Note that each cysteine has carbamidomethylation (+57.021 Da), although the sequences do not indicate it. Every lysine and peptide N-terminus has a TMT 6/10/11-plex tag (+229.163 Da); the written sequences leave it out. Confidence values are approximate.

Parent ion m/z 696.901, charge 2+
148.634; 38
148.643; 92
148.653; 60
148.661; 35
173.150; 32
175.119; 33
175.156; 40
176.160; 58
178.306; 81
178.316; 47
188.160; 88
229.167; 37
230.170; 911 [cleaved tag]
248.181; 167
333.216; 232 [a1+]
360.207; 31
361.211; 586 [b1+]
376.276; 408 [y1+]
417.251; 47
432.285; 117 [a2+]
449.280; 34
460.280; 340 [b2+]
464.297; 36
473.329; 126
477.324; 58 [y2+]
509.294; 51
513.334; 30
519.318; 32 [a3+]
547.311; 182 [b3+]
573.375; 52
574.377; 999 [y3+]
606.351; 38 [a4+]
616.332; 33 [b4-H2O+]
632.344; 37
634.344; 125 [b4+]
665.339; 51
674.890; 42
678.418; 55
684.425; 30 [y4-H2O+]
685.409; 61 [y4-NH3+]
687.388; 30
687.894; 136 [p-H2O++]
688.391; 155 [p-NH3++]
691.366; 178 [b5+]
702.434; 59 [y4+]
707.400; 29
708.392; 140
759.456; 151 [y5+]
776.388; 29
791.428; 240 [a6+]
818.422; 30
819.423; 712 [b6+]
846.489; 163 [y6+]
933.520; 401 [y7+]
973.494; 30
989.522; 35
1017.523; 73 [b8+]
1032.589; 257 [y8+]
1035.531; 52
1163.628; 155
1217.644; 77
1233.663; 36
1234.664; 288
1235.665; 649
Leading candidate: MVSSGQPTK, 0.99
Chemical formula: C54[13C]8H107N13[15N]2O18S
Monoisotopic mass: 1391.7848 Da
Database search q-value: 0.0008
Specificity: one end was not made by the enzyme
Residues whose order the peaks leave open: none

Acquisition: The sample analysed here came from Arabidopsis thaliana. The sample: strain: Col-4; material: seedlings; genotype: wild type; medium: half-strength Murashige and Skoog, 1% sucrose, agar; fraction: 5. The proteins were cleaved with trypsin. The instrument was Orbitrap Fusion Lumos, and the fragmentation method was HCD.